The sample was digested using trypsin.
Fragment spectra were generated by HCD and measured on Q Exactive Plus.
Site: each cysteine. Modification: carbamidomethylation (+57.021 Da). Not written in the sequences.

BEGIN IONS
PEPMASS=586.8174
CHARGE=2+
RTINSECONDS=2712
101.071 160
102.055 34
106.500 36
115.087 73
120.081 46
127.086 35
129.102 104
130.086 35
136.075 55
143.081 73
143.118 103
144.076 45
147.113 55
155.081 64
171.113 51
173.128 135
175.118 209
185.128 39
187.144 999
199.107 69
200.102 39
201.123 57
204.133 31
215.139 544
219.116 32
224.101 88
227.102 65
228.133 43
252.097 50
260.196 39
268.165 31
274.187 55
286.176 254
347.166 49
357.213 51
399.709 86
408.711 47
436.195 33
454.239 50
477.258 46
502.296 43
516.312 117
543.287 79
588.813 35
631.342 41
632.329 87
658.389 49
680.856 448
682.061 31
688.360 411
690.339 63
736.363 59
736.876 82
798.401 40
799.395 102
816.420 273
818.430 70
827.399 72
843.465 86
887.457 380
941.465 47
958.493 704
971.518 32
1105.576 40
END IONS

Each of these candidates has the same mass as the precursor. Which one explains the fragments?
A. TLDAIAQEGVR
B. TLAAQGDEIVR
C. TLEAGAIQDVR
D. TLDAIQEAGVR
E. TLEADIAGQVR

B (TLAAQGDEIVR). Matched b and y ions: 5 for A, 12 for B, 5 for C, 5 for D and 4 for E.

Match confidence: near certain
Interpreted peaks:
- a(2), 187.14
- y(9), 958.49
- b(2), 215.14
- y(6), 688.36
- y(8), 887.46
- y(7), 816.42
- b(3), 286.18
- y(1), 175.12
- imm(Q), 101.07
- y(4), 516.31
- y(7)-NH3, 799.40
- y(7)-H2O²⁺, 399.71
- int AA-CO, 115.09
- int AA, 143.08
- y(2), 274.19
- b(4), 357.21
- y(7)²⁺, 408.71
- y(9)-NH3, 941.47
- y(5), 631.34
- int LA, 185.13
- int AQ, 200.10
- imm(E), 102.06
- b(3)-H2O, 268.17
Probable co-eluting peptide: SLQGQGVVIDR (2+, m/z 586.33): b(2) 201.12, y(4) 502.30, y(6) 658.39, y(8) 843.47, y(9) 971.52